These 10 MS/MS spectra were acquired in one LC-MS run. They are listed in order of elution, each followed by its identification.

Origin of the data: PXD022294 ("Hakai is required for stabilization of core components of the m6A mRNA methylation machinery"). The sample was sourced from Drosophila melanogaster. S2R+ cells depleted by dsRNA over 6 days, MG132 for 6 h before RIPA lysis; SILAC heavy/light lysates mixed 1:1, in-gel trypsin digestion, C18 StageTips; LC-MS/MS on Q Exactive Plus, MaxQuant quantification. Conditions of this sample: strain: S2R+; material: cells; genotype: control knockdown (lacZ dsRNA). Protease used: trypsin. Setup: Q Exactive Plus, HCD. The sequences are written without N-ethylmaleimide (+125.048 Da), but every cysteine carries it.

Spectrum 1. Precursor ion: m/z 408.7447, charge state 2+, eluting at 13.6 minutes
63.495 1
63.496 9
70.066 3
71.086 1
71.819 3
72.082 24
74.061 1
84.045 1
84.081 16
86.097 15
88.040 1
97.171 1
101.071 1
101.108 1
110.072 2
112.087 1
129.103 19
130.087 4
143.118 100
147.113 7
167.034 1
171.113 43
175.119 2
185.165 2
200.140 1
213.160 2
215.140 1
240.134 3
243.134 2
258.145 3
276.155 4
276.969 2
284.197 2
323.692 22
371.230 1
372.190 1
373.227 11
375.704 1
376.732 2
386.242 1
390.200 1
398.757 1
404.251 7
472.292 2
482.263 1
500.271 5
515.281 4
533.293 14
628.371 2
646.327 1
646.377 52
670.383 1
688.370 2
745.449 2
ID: AVLEKEK
Confidence in the match: 99%
Ions assigned:
Imm-V: 72.08
Imm-E-H2O: 84.05
Imm-K-NH3: 84.08
Imm-L/I: 86.10
Imm-K: 101.11
y1-H2O: 129.10
y1-NH3: 130.09
a2: 143.12
y1: 147.11
b2: 171.11
VL-CO internal: 185.17
VL internal: 213.16
LE-CO internal: 215.14
LE internal: 243.13
y2-H2O: 258.15
y2: 276.16
b3: 284.20
y5²⁺: 323.69
LEK internal: 371.23
y6²⁺: 373.23
y3-H2O: 386.24
y3: 404.25
LEKE internal: 500.27
y4-H2O: 515.28
y4: 533.29
y5-H2O: 628.37
y5: 646.38
b6: 670.38
y6: 745.45

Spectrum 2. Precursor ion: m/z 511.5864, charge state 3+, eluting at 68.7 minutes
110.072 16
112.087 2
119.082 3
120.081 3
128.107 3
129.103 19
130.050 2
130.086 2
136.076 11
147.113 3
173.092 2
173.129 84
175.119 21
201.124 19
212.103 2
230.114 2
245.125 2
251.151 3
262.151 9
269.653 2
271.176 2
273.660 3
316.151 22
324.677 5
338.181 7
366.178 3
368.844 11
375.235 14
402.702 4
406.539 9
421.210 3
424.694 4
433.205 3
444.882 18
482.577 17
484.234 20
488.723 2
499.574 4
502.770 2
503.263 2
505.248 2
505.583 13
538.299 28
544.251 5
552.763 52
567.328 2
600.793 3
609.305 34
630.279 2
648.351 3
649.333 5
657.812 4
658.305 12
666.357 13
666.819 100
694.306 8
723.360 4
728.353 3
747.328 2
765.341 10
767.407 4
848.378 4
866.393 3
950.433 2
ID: SLDLHYEENTRR
Confidence in the match: 99%
Ions assigned:
Imm-H: 110.07
Imm-R-NH3: 112.09
Imm-Y: 136.08
a2: 173.13
y1: 175.12
b2: 201.12
LH internal: 251.15
y4²⁺: 273.66
b3: 316.15
y5²⁺: 338.18
DLH internal: 366.18
y6²⁺: 402.70
y9³⁺: 406.54
y10³⁺: 444.88
y11³⁺: 482.58
y7²⁺: 484.23
p-H2O³⁺: 505.58
y8-NH3²⁺: 544.25
y8²⁺: 552.76
y9-NH3²⁺: 600.79
y9²⁺: 609.31
y10-H2O²⁺: 657.81
y10-NH3²⁺: 658.31
y10²⁺: 666.82
y11²⁺: 723.36
y7-NH3: 950.43

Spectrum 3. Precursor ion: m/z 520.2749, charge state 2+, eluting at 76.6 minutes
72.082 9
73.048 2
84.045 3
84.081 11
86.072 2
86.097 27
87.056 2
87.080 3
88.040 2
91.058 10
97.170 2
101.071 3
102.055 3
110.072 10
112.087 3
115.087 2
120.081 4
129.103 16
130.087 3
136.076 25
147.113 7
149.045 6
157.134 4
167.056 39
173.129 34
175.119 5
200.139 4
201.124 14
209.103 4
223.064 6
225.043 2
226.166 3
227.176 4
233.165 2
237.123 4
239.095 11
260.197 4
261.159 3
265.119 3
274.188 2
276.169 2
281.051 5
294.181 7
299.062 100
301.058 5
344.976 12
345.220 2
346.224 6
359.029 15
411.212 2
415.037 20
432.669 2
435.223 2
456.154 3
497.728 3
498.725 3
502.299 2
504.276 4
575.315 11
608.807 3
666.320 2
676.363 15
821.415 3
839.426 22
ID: SLYTAEVTR
Confidence in the match: 99%
Ions assigned:
Imm-V: 72.08
Imm-E-H2O: 84.05
Imm-L/I: 86.10
Imm-E: 102.06
Imm-R-NH3: 112.09
Imm-Y: 136.08
a2: 173.13
y1: 175.12
b2: 201.12
y2: 276.17
y7-H2O²⁺: 411.21
y4: 504.28
y5: 575.32
y6: 676.36
y7-H2O: 821.42
y7: 839.43

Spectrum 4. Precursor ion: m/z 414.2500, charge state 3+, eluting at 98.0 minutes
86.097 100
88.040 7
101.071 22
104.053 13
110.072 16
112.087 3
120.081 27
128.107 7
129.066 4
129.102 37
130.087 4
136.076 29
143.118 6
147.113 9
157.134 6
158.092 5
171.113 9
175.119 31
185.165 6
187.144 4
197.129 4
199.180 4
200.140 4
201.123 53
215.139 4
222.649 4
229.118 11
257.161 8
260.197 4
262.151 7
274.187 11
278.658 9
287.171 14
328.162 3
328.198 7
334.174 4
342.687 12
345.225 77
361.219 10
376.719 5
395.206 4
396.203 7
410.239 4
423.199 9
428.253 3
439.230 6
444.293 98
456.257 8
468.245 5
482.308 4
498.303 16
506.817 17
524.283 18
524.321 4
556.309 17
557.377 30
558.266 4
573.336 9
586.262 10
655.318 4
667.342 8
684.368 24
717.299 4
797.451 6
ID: DLKAQQLVAVR
Confidence in the match: 99%
Ions assigned:
Imm-L/I: 86.10
a1: 88.04
Imm-Q: 101.07
Imm-R-NH3: 112.09
VA-CO internal: 143.12
y1-NH3: 158.09
VA internal: 171.11
y1: 175.12
KA internal: 200.14
a2: 201.12
y4²⁺: 222.65
b2: 229.12
y2-NH3: 257.16
y2: 274.19
b5²⁺: 278.66
AQQ internal: 328.16
y3-NH3: 328.20
b6-NH3²⁺: 334.17
b6²⁺: 342.69
y3: 345.23
b4-H2O: 410.24
b4: 428.25
y4: 444.29
KAQQ internal: 456.26
y9-NH3²⁺: 498.30
y9²⁺: 506.82
b5: 556.31
y5: 557.38
b6-NH3: 667.34
b6: 684.37
b7: 797.45
Further peaks fit a co-eluting peptide: HDGLYMYVSR, charge 3, m/z 414.20; its peaks: y2 262.15, y3 361.22, b4 423.20, y4 524.28, b5 586.26, b6 717.30

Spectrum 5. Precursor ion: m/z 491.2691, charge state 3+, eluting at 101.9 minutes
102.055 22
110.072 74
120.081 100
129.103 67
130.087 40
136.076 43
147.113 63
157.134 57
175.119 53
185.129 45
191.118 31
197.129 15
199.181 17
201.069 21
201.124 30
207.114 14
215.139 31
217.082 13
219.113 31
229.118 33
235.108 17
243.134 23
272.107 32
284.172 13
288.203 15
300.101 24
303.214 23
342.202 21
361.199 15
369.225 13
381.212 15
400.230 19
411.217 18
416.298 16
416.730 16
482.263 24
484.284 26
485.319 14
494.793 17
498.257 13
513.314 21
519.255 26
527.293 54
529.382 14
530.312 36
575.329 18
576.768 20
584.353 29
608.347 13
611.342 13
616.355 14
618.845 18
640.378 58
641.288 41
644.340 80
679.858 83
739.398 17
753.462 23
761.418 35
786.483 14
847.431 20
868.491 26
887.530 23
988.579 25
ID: IACATTEQIIRK
Confidence in the match: 99%
Ions assigned:
Imm-E: 102.06
y1-H2O: 129.10
y1-NH3: 130.09
y1: 147.11
a2: 157.13
b2: 185.13
y2: 303.21
y3: 416.30
y8²⁺: 494.79
y4: 529.38
y9²⁺: 530.31
y10²⁺: 644.34
y11²⁺: 679.86
y6: 786.48
y7: 887.53
y8: 988.58

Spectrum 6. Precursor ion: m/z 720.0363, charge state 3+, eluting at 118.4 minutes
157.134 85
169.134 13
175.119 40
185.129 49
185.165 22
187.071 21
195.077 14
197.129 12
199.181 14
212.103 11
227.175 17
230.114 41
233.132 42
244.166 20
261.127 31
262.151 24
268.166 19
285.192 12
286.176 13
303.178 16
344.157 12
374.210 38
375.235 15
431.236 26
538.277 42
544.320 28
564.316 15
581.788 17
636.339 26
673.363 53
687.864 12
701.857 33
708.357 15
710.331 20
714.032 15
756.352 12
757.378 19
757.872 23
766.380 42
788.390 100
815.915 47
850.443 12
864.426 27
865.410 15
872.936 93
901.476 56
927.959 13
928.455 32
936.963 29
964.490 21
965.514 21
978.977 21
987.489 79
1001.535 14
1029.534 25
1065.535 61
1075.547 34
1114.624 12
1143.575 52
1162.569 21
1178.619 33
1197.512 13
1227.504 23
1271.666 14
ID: ALTQNVEMKNQLDELQQR
Confidence in the match: 99%
Ions assigned:
a2: 157.13
y1: 175.12
b2: 185.13
TQ-H2O internal: 212.10
TQ internal: 230.11
b3-H2O: 268.17
b3: 286.18
y2: 303.18
TQN internal: 344.16
y3: 431.24
y4: 544.32
y10²⁺: 636.34
y5: 673.36
y11²⁺: 701.86
p-H2O³⁺: 714.03
y12-H2O²⁺: 757.38
y12-NH3²⁺: 757.87
y12²⁺: 766.38
y6: 788.39
y13²⁺: 815.92
y14²⁺: 872.94
y7: 901.48
y15-H2O²⁺: 927.96
y15²⁺: 936.96
y16-NH3²⁺: 978.98
y16²⁺: 987.49
y8: 1029.53
y9: 1143.58
y10: 1271.67

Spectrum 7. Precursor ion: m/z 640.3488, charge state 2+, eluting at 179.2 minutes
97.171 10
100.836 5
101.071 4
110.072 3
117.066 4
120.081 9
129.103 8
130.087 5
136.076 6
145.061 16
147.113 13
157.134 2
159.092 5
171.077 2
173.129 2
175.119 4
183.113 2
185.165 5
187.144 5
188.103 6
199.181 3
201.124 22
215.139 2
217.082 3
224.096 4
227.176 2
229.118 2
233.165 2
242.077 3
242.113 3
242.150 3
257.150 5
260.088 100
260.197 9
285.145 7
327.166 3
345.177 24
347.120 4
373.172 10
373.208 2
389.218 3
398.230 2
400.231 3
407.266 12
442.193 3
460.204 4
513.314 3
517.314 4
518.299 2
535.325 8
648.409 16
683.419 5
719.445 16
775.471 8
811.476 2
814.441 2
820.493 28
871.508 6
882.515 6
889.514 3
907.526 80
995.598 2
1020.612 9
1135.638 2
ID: SGDISTALQFLK
Confidence in the match: 99%
Ions assigned:
Imm-Q: 101.07
a2: 117.07
Imm-F: 120.08
y1-H2O: 129.10
y1-NH3: 130.09
b2: 145.06
y1: 147.11
IS-CO internal: 173.13
IS-H2O internal: 183.11
IS internal: 201.12
DI internal: 229.12
b3-H2O: 242.08
LQ internal: 242.15
b3: 260.09
y2: 260.20
a4: 345.18
b4: 373.17
ISTA internal: 373.21
LQF internal: 389.22
y3: 407.27
b5-H2O: 442.19
b5: 460.20
y4-H2O: 517.31
y4-NH3: 518.30
y4: 535.33
y5: 648.41
y6: 719.45
y7: 820.49
y8-H2O: 889.51
y8: 907.53
y9: 1020.61
y10: 1135.64

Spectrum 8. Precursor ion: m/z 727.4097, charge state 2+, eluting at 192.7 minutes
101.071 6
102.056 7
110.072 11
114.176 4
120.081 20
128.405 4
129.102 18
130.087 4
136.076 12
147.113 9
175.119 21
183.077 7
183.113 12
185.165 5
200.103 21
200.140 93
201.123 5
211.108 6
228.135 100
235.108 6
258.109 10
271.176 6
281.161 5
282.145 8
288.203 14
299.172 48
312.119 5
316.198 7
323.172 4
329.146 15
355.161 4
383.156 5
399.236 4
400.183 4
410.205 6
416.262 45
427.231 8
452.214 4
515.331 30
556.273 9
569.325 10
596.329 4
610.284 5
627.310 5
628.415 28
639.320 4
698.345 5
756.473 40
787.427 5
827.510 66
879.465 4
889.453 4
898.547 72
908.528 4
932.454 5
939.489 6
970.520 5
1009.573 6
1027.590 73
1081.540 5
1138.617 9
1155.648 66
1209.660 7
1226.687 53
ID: NLAQEAAQLVQLR
Confidence in the match: 99%
Ions assigned:
Imm-Q: 101.07
Imm-E: 102.06
y1: 175.12
AQ internal: 200.10
a2: 200.14
b2-NH3: 211.11
b2: 228.14
QE internal: 258.11
a3: 271.18
b3-H2O: 281.16
b3-NH3: 282.15
y2: 288.20
b3: 299.17
AQE internal: 329.15
y3-NH3: 399.24
AQEA internal: 400.18
b4-NH3: 410.21
y3: 416.26
b4: 427.23
y4: 515.33
b5: 556.27
y10-H2O²⁺: 569.33
b6-NH3: 610.28
b6: 627.31
y5: 628.42
b7: 698.35
y6: 756.47
y7: 827.51
y8: 898.55
b9: 939.49
y9-H2O: 1009.57
y9: 1027.59
y10-NH3: 1138.62
y10: 1155.65
y11-NH3: 1209.66
y11: 1226.69

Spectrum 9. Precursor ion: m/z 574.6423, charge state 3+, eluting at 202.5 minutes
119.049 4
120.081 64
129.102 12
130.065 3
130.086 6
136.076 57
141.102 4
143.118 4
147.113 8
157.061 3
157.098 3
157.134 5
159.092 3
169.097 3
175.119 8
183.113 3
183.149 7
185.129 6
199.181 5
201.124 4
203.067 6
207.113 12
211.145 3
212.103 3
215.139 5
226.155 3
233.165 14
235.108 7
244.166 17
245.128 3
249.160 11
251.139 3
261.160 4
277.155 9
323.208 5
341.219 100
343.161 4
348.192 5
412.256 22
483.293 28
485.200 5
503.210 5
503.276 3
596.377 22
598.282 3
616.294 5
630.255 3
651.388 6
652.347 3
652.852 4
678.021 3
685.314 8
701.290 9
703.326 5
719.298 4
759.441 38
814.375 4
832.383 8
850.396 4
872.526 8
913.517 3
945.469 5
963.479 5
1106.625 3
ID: SDQTALSFIYLAAPPK
Confidence in the match: 99%
Ions assigned:
Imm-F: 120.08
y1-H2O: 129.10
y1-NH3: 130.09
Imm-Y: 136.08
AP-CO internal: 141.10
y1: 147.11
AL-CO internal: 157.13
AP internal: 169.10
LS-H2O internal: 183.11
AL internal: 185.13
LS internal: 201.12
b2: 203.07
SF-CO internal: 207.11
y2-H2O: 226.16
FI-CO internal: 233.17
SF internal: 235.11
y2: 244.17
IY-CO internal: 249.16
FI internal: 261.16
IY internal: 277.16
y3-H2O: 323.21
y3: 341.22
LSF internal: 348.19
y4: 412.26
y5: 483.29
b5-H2O: 485.20
b5: 503.21
y6: 596.38
b6-H2O: 598.28
b6: 616.29
b7-H2O: 685.31
b7: 703.33
y7: 759.44
b8-H2O: 832.38
b8: 850.40
y8: 872.53
b9-H2O: 945.47
b9: 963.48
y10: 1106.63

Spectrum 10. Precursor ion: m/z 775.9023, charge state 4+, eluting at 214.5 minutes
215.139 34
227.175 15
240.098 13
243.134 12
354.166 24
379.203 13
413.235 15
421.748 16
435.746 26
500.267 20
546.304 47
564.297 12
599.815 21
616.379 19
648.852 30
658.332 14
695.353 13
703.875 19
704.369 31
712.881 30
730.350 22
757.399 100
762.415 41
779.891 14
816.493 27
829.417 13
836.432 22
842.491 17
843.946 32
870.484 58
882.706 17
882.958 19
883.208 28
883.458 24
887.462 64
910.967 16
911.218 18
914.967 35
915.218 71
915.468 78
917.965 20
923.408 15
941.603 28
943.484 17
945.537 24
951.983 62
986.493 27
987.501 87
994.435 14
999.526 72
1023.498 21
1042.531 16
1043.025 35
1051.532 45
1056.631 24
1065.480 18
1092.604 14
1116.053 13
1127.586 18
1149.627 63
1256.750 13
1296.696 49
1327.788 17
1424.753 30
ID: LREFPNLEQAESYVQFGFESIEALKR
Confidence in the match: 99%
Ions assigned:
LE-CO internal: 215.14
LE internal: 243.13
b6²⁺: 379.20
b7²⁺: 435.75
b8²⁺: 500.27
b4: 546.30
b9²⁺: 564.30
b10²⁺: 599.82
y5: 616.38
y11²⁺: 648.85
y12-H2O²⁺: 703.88
y12-NH3²⁺: 704.37
y12²⁺: 712.88
b6: 757.40
y13²⁺: 762.42
y7: 816.49
a7: 842.49
y14²⁺: 843.95
b7: 870.48
y15²⁺: 887.46
y8: 945.54
y16²⁺: 951.98
y17²⁺: 987.50
b8: 999.53
y18-H2O²⁺: 1042.53
y18-NH3²⁺: 1043.03
y18²⁺: 1051.53
y9: 1092.60
y19²⁺: 1116.05
b9: 1127.59
y10: 1149.63
y11: 1296.70
y12: 1424.75